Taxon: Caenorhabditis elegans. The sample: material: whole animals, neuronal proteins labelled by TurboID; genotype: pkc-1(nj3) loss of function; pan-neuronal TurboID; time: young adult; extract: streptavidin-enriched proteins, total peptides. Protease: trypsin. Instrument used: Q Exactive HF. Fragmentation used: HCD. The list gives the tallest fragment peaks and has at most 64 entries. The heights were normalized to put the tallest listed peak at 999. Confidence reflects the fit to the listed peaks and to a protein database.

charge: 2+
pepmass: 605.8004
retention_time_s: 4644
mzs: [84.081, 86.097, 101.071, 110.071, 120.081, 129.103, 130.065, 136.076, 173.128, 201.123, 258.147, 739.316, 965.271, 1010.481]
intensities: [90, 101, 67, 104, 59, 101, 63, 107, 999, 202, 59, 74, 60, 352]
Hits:
  TVGTISNDFEK 90%
Molecular formula: C52H83N13O20
Backbone bonds with an ion: 3 of 10
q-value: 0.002
Protein match: Signal transducer and activator of transcription 1 (sta-1, Q9NAD6)
Neutral mass: 1209.586 Da
Order not shown by the fragments: T1-V2, T4-I5, S6-K11
Peak labels:
739.316	y6+
1010.481	y9+ +GTI
201.123	b2+ +TV
258.147	b3+ +G
129.103	y1-H2O+
173.128	a2+
84.081	K-NH3 immonium
86.097	L/I immonium
120.081	F immonium